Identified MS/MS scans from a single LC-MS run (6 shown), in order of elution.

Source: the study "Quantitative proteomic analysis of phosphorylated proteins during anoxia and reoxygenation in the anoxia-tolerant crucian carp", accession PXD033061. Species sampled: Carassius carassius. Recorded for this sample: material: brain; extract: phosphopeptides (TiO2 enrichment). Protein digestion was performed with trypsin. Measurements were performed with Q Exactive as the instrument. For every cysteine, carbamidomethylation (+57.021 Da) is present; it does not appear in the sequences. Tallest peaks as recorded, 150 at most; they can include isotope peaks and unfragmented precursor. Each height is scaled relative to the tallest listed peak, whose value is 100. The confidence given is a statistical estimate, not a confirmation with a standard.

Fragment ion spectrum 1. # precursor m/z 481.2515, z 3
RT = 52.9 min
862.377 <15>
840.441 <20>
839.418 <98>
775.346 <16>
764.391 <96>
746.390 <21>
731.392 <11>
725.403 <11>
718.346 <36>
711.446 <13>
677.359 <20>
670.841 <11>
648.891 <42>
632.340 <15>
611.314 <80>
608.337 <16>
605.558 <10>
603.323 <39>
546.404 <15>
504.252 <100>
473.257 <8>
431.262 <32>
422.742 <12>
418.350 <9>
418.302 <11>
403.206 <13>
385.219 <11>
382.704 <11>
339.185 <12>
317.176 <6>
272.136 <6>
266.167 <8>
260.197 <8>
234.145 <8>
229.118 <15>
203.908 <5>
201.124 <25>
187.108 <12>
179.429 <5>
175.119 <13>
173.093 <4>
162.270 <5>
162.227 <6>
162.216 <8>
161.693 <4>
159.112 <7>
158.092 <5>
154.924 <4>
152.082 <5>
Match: DRLPELDVTNNR - 99%
Elemental formula: C59H100N20O22 | Bonds covered: 8 of 11 | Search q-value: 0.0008 | Observed mass: 1440.733 Da | Order taken from the database: D1-R2, P4-E5
Peak annotations: y1 +R at 175.119 | y3 +NN at 403.206 | y4 +T at 504.252 | y5 +V at 603.323 | y6 +D at 718.346 | b2 +DR at 272.136 | b3 +L at 385.219 | b5 +PE at 611.314 | b7 +LD at 839.418 | y1-NH3 at 158.092 | internal-VT at 201.124 | internal-LD at 229.118

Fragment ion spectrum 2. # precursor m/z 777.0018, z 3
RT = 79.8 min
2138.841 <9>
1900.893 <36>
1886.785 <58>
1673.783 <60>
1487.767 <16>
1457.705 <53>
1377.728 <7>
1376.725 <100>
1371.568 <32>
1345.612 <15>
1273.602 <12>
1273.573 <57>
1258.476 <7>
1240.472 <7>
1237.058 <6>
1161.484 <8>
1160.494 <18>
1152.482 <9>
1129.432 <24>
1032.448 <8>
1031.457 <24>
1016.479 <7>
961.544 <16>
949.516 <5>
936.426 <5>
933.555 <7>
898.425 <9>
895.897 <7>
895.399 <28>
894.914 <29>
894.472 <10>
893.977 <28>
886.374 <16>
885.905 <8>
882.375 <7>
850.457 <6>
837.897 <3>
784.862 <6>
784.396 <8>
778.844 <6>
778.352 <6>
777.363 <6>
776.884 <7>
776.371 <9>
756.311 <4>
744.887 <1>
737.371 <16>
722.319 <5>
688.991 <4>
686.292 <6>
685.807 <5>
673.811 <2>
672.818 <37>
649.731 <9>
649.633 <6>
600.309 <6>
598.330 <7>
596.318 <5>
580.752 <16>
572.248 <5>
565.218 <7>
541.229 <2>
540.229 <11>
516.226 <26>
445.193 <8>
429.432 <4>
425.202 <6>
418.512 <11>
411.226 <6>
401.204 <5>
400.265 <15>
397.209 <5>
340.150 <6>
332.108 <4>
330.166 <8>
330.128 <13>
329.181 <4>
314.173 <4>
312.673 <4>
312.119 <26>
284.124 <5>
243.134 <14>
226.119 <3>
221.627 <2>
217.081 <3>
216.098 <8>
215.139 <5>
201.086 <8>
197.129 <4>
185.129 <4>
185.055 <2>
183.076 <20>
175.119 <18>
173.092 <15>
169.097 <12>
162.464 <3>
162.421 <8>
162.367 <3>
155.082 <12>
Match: EAELDSELALESCGEES(+79.97)PKR - 99%
Elemental formula: C91H150N25O42PS | Bonds covered: 10 of 19 | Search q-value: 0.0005 | Observed mass: 2327.984 Da | Order taken from the database: E1-A2, S6-A9, S12-C13, G14-S17, P18-K19
Peak annotations: y1 +R at 175.119 | y3 +PK at 400.265 | y7 at 882.375 | y9 +SC at 1129.432 | y9^2 at 565.218 | y10 +E at 1258.476 | y11 +L at 1371.568 | y11^2 at 686.292 | y15^2 at 886.374 | y16 +D at 1886.785 | b2 +EA at 201.086 | b3 +E at 330.128 | y5-H3PO4 at 598.330 | y5-NH3^2 at 340.150 | y7-H3PO4 at 784.396 | y9-H3PO4 at 1031.457 | y9-H3PO4^2 at 516.226 | y10-H3PO4 at 1160.494 | y10-H2O at 1240.472 | y10-H3PO4^2 at 580.752 | y11-H3PO4 at 1273.573 | y12-H3PO4^2 at 672.818 | y13-H3PO4 at 1457.705 | y15-H3PO4 at 1673.783 | y16-H3PO4^2 at 894.914 | b2-H2O at 183.076 | b3-H2O at 312.119 | b4-H2O at 425.202 | b5-H2O at 540.229 | b7-H2O at 756.311 | a2 at 173.092 | internal-LA at 185.129 | internal-EL-CO at 215.139 | internal-SE at 217.081 | internal-EL at 243.134 | internal-AEL at 314.173 | internal-SEL at 330.166 | internal-DSE at 332.108 | internal-SELA at 401.204 | internal-ELDS at 445.193 | b5-H2O isotope at 541.229

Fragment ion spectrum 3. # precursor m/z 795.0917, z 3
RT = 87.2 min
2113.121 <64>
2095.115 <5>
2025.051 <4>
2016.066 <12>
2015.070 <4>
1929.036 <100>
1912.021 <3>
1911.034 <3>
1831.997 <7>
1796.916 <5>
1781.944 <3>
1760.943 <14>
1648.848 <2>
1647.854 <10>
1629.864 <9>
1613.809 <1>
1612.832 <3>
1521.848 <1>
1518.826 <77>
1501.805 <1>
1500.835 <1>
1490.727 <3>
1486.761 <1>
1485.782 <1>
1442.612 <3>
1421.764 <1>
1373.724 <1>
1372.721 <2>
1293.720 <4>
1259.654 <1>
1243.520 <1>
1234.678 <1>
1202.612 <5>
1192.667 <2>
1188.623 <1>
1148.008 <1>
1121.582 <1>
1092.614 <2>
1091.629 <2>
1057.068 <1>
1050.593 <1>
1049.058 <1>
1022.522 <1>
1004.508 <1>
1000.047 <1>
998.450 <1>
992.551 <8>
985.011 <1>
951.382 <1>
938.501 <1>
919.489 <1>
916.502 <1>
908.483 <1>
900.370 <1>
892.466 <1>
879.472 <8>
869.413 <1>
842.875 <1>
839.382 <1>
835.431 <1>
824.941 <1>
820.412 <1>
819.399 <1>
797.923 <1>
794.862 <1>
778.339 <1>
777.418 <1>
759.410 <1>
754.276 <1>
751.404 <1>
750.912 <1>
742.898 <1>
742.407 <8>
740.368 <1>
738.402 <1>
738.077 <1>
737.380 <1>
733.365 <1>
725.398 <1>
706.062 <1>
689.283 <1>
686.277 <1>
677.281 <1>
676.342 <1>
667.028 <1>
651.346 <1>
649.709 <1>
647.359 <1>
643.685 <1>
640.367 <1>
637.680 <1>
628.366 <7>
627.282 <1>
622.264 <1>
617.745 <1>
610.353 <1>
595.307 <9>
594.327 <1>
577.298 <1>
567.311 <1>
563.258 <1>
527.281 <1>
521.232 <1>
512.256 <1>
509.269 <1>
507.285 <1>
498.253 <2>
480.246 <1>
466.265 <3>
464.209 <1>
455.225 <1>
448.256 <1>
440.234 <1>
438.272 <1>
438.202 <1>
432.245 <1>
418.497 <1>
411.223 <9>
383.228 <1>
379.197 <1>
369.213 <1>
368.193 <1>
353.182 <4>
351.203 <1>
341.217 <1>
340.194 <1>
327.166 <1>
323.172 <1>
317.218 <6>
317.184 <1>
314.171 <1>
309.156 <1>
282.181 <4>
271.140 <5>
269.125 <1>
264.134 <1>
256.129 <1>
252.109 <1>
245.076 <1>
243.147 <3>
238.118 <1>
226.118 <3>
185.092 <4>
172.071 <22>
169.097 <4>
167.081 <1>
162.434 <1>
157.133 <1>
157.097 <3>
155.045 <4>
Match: GNVPSPALEPQTTVIHNPVDGIK - 99%
Elemental formula: C105H171N29O34 | Bonds covered: 18 of 22 | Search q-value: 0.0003 | Observed mass: 2382.253 Da | Order taken from the database: G1-N2, P18-V19, G21-K23
Peak annotations: y3 +GIK at 317.218 | y4 +D at 432.245 | y6 +PV at 628.366 | y7 +N at 742.407 | y8 +H at 879.472 | y8^2 at 440.234 | y9 +I at 992.551 | y10 +V at 1091.629 | y11 +T at 1192.667 | y12 +T at 1293.720 | y12^2 at 647.359 | y13 +Q at 1421.764 | y14 +P at 1518.826 | y15 +E at 1647.854 | y16 +L at 1760.943 | y17 +A at 1831.997 | y17^2 at 916.502 | y18 +P at 1929.036 | y19 +S at 2016.066 | y20 +P at 2113.121 | y20^2 at 1057.068 | b2 +GN at 172.071 | b3 +V at 271.140 | b4 +P at 368.193 | b5 +S at 455.225 | y6-H2O at 610.353 | y14-H2O at 1500.835 | y14-NH3 at 1501.805 | y14-H2O^2 at 750.912 | y14-NH3^2 at 751.404 | y15-H2O at 1629.864 | y18-H2O at 1911.034 | y20-H2O at 2095.115 | b2-NH3 at 155.045 | b5-NH3 at 438.202 | a3 at 243.147 | internal-PS-CO at 157.097 | internal-PS-H2O at 167.081 | internal-PA at 169.097 | internal-PS at 185.092 | internal-PQ at 226.118 | internal-SPA-H2O at 238.118 | internal-HN at 252.109 | internal-SPA at 256.129 | internal-PAL at 282.181 | internal-PQT-H2O at 309.156 | internal-ALE at 314.171 | internal-PQT at 327.166 | internal-PSPA at 353.182 | internal-SPAL at 369.213 | internal-PALE at 411.223 | internal-PSPAL at 466.265 | internal-PQTTV at 527.281 | internal-PSPALE at 595.307 | internal-PQTTVI at 640.367 | y15 isotope at 1648.848 | y18-H2O isotope at 1912.021

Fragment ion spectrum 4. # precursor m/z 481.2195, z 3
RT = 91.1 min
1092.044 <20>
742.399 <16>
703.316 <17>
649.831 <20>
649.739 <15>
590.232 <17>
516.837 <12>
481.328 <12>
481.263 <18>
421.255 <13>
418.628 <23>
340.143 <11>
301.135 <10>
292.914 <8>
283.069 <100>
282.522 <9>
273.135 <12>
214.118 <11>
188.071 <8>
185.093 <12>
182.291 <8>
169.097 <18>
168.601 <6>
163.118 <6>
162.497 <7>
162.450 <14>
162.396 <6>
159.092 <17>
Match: VNWMAHIVAHPS(+79.97) - 90%
Elemental formula: C62H93N18O18PS | Bonds covered: 4 of 11 | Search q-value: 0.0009 | Observed mass: 1440.637 Da | Order taken from the database: V1-N2, W3-H6, V8-H10, P11-S12
Peak annotations: y2 +PS(+79.97) at 283.069 | y5 +VAH at 590.232 | y6 +I at 703.316 | b2 +VN at 214.118 | y2-H3PO4 at 185.093 | y7-H3PO4 at 742.399 | internal-MAH at 340.143 | internal-AHIV at 421.255 | W immonium at 159.092

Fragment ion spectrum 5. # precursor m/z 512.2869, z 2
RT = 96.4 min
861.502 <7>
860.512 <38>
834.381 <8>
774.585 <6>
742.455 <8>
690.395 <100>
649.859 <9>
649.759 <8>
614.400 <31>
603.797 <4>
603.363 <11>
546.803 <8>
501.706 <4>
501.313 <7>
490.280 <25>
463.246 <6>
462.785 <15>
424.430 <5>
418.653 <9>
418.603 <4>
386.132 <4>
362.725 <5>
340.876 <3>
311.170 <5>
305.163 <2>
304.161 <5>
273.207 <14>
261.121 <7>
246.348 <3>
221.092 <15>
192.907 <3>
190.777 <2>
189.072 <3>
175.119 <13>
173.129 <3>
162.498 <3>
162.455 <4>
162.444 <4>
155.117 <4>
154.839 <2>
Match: YGISIAMIR - 99%
Elemental formula: C46H78N12O12S | Bonds covered: 5 of 8 | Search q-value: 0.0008 | Observed mass: 1022.559 Da | Order taken from the database: Y1-G2, A6-I8
Peak annotations: y1 +R at 175.119 | y4 +AMI at 490.280 | y5 +I at 603.363 | y6 +S at 690.395 | b2 +YG at 221.092

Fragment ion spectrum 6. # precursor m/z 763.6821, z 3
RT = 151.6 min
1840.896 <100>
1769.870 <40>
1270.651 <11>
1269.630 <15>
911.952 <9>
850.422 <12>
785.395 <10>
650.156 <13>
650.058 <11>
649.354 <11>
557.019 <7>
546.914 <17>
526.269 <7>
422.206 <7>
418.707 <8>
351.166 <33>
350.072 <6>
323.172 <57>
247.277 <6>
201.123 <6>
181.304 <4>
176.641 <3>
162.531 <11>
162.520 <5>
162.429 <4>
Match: (-17.03)-QAS(+79.97)VAAENSVLCSFLHHVEK - 85%
Elemental formula: C96H150N27O34PS | Bonds covered: 6 of 19 | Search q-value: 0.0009 | Observed mass: 2288.024 Da | Order taken from the database: Q1-S3, A6-E7, N8-V10, L11-L15, H16-K20
Peak annotations: y5 at 649.354 | y10 at 1269.630 | y13^2 +NSV at 785.395 | y15 +AE at 1769.870 | y16 +A at 1840.896 | b3 +(-17.03)-QAS(+79.97) at 350.072 | y16-H2O^2 at 911.952 | b4-H3PO4 at 351.166 | b5-H3PO4 at 422.206